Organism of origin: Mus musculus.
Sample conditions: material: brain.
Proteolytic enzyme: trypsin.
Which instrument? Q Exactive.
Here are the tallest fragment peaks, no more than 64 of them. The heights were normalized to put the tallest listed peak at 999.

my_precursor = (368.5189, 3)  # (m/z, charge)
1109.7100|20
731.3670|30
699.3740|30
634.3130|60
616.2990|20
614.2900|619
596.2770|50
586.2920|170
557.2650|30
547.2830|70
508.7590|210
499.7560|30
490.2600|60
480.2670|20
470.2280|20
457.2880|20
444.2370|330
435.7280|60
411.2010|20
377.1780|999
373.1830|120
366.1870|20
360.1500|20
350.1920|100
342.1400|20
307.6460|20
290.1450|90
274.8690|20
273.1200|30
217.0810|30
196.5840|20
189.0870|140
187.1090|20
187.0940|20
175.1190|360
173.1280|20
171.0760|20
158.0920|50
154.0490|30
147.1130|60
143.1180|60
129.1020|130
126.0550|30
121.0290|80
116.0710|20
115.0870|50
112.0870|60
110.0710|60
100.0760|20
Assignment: SERQELADR
Confidence: 98%
Molecular formula: C43H74N16O18
Calculated monoisotopic mass: 1102.5367 Da
Precursor mass error: -1.7 ppm
Share of listed intensity explained: 34%
Bonds covered: 5 of 8
Protein's organism: Mus musculus
Measured neutral mass: 1102.535 Da
Order not shown by the fragments: Q4-A7
Annotation:
  112.0870 R-17 immonium
  158.0920 y1-17
  175.1190 y1
  187.0940 b3^2
  189.0870 a2
  217.0810 b2
  273.1200 y2-17
  290.1450 y2
  366.1870 y6^2
  373.1830 b3
  435.7280 y7-17^2
  444.2370 y7^2
  499.7560 y8-18^2
  508.7590 y8^2
  731.3670 y6